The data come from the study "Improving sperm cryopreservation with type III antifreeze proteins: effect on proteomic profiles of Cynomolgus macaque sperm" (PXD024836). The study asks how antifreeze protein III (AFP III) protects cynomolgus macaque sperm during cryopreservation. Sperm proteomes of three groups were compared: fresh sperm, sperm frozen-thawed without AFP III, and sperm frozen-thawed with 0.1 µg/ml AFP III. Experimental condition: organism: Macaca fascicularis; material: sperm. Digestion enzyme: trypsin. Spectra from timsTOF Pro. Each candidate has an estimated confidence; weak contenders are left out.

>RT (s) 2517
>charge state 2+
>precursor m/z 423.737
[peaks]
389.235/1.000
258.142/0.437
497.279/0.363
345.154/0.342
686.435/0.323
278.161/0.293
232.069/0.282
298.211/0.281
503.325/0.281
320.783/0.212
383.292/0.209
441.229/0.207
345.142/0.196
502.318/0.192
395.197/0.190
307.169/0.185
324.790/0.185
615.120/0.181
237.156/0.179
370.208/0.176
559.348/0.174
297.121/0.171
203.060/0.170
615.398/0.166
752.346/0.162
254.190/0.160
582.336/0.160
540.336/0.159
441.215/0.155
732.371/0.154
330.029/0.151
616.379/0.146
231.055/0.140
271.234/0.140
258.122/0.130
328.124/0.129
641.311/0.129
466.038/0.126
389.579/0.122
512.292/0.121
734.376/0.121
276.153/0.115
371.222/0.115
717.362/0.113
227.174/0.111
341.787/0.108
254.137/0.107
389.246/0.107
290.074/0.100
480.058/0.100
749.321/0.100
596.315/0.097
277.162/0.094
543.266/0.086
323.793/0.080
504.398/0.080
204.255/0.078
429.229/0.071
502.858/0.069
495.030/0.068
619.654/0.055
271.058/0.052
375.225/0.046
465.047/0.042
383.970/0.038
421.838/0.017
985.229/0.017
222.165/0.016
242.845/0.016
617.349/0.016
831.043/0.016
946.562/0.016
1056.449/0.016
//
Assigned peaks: 276.15 is y2; 389.24 is y3; 502.32 is y4; 615.40 is y5; 686.44 is y6; 232.07 is b2; 345.15 is b3; 258.14 is y2-H2O; 371.22 is y3-H2O; 298.21 is int(ALL)
Peptide call: C[+57.0215]ALLLEK 98%
Calculated mass: 845.4681 Da
Share of listed intensity explained: 30%
Backbone bonds with an ion: 5 of 6
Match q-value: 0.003
Specificity: one end was not made by the enzyme